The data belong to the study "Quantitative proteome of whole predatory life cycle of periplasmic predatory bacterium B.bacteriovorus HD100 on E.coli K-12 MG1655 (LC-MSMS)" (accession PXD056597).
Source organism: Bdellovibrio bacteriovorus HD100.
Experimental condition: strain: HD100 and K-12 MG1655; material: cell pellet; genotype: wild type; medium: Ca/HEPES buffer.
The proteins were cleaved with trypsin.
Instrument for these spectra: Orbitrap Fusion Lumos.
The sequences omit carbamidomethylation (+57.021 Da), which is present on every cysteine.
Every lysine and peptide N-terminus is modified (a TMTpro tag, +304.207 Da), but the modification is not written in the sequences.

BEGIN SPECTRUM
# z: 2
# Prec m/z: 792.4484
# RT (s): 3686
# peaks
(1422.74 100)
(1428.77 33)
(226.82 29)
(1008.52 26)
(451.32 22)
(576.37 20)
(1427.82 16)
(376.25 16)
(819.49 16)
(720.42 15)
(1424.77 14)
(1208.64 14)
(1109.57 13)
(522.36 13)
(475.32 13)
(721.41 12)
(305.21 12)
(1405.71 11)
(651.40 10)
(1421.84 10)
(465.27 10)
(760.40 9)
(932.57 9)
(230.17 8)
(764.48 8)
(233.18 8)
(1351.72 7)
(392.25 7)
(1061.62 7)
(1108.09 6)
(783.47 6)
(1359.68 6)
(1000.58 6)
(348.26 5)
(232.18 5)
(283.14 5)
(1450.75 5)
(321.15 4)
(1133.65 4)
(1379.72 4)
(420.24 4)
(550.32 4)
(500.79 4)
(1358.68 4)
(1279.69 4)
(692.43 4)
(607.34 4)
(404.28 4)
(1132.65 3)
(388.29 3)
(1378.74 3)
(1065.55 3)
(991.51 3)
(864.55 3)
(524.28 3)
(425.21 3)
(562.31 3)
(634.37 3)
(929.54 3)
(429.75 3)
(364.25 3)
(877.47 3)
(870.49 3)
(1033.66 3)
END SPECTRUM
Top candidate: AVTPGQAAVFYR
How sure: 90%
Calculated monoisotopic mass: 1582.8792 Da
Precursor mass error: +1.9 ppm
Bond coverage: 5 of 11
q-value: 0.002
Protein: tRNA-specific 2-thiouridylase MnmA (mnmA, Q6MLR7)
Position in protein: 337-348
Species: Bdellovibrio bacteriovorus
Ions assigned: y9 = 1008.52, y10 = 1109.57, y11 = 1208.64, b1 = 376.25, b2 = 475.32, b3 = 576.37, b7 = 929.54, b8 = 1000.58, y2-NH3 = 321.15, y9-NH3 = 991.51, a1 = 348.26, whole tag = 305.21